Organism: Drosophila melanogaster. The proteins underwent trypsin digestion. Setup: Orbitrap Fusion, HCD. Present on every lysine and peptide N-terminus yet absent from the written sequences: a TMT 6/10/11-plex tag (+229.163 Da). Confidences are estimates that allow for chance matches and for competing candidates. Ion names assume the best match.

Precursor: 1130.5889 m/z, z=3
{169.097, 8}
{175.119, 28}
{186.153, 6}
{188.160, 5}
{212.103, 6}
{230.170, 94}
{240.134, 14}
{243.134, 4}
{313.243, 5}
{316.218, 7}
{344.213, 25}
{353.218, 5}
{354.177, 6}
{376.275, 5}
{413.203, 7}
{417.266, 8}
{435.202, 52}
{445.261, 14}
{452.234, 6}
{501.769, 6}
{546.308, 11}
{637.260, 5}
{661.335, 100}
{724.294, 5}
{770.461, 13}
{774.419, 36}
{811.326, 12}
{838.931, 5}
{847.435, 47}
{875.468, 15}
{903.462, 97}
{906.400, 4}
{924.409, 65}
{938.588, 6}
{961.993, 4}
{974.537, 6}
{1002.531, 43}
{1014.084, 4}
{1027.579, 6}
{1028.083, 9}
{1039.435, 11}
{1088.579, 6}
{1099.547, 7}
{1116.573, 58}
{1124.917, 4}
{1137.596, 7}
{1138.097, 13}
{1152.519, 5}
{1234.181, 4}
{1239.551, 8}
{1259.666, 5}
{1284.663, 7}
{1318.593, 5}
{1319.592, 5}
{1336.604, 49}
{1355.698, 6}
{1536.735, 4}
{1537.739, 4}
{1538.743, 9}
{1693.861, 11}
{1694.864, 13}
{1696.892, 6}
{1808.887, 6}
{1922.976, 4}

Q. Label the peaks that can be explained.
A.
169.097	internal-PA
175.119	y1
212.103	internal-NP
230.170	cleaved tag
240.134	internal-PAA
243.134	internal-LE
316.218	a1
344.213	b1
353.218	internal-PAAL
354.177	internal-NPAA
413.203	internal-PSLD
417.266	a2
435.202	y3
445.261	b2
546.308	b3
637.260	y5
661.335	b4
724.294	y6
774.419	b5
811.326	y7
847.435	y13 2+
875.468	a6
903.462	b6
906.400	y8-H2O
924.409	y8
974.537	a7
1002.531	b7
1027.579	b15 2+
1028.083	b15 2+ isotope
1039.435	y9
1088.579	a8
1099.547	b8-NH3
1116.573	b8
1124.917	prec-NH3 3+
1137.596	y19 2+
1138.097	y19 2+ isotope
1152.519	y10
1239.551	y11
1284.663	b10
1318.593	y12-H2O
1319.592	y12-H2O isotope
1336.604	y12
1355.698	b11
1693.861	y13
1694.864	y13 isotope
1696.892	b14
1808.887	y14

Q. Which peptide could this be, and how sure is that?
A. NTTDLEVNPAALIDKPSLDISSSDMER
Estimated confidence: firm

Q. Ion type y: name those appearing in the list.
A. y1, y3, y5, y6, y7, y8, y9, y10, y11, y12, y13, y14 and y19.

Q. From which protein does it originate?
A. Uncharacterized protein, isoform E (Dmel\CG1674, Q9V4C1), residues 80 to 106.